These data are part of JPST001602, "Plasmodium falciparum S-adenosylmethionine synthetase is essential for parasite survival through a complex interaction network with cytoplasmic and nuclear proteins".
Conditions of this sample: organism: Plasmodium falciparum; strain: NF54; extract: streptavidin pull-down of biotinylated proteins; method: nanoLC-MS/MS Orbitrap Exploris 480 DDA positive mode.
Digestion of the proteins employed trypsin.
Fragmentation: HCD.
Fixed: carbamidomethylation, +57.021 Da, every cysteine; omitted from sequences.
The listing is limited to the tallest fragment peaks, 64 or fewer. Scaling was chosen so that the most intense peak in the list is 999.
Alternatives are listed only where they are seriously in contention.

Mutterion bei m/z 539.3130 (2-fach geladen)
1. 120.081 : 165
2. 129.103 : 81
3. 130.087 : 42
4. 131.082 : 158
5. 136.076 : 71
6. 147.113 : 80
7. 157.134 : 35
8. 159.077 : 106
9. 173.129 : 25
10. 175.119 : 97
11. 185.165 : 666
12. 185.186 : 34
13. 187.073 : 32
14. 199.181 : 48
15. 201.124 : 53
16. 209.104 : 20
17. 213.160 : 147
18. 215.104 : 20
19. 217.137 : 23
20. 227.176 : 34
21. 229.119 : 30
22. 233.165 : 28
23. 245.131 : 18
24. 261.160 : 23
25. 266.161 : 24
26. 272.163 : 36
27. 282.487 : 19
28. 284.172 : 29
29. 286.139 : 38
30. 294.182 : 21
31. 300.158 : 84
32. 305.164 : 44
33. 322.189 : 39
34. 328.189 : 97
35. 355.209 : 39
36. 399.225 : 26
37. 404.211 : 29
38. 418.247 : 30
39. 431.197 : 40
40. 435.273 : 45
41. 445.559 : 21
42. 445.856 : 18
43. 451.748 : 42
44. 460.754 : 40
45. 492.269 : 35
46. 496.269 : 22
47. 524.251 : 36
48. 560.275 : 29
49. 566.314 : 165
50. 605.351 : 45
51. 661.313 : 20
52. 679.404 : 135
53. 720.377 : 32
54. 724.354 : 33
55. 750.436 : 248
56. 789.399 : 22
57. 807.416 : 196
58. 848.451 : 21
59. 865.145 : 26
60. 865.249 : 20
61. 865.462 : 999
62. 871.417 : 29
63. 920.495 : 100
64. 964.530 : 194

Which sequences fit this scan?
IVDALMIFR
Probability: 0.99

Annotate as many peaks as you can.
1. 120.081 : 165 imm. F
2. 129.103 : 81 n/a
3. 130.087 : 42 n/a
4. 131.082 : 158 n/a
5. 136.076 : 71 n/a
6. 147.113 : 80 n/a
7. 157.134 : 35 n/a
8. 159.077 : 106 internal DA-CO
9. 173.129 : 25 n/a
10. 175.119 : 97 y1
11. 185.165 : 666 a2
12. 185.186 : 34 n/a
13. 187.073 : 32 internal DA
14. 199.181 : 48 n/a
15. 201.124 : 53 n/a
16. 209.104 : 20 n/a
17. 213.160 : 147 b2
18. 215.104 : 20 internal VD
19. 217.137 : 23 internal LM-CO
20. 227.176 : 34 n/a
21. 229.119 : 30 n/a
22. 233.165 : 28 internal IF-CO
23. 245.131 : 18 internal LM
24. 261.160 : 23 internal IF
25. 266.161 : 24 n/a
26. 272.163 : 36 n/a
27. 282.487 : 19 n/a
28. 284.172 : 29 n/a
29. 286.139 : 38 internal VDA
30. 294.182 : 21 n/a
31. 300.158 : 84 internal DAL
32. 305.164 : 44 y2-NH3
33. 322.189 : 39 y2
34. 328.189 : 97 b3
35. 355.209 : 39 n/a
36. 399.225 : 26 b4
37. 404.211 : 29 n/a
38. 418.247 : 30 y3-NH3
39. 431.197 : 40 internal DALM
40. 435.273 : 45 y3
41. 445.559 : 21 n/a
42. 445.856 : 18 n/a
43. 451.748 : 42 n/a
44. 460.754 : 40 n/a
45. 492.269 : 35 n/a
46. 496.269 : 22 n/a
47. 524.251 : 36 n/a
48. 560.275 : 29 n/a
49. 566.314 : 165 y4
50. 605.351 : 45 n/a
51. 661.313 : 20 n/a
52. 679.404 : 135 y5
53. 720.377 : 32 n/a
54. 724.354 : 33 n/a
55. 750.436 : 248 y6
56. 789.399 : 22 n/a
57. 807.416 : 196 n/a
58. 848.451 : 21 n/a
59. 865.145 : 26 n/a
60. 865.249 : 20 n/a
61. 865.462 : 999 y7
62. 871.417 : 29 n/a
63. 920.495 : 100 n/a
64. 964.530 : 194 y8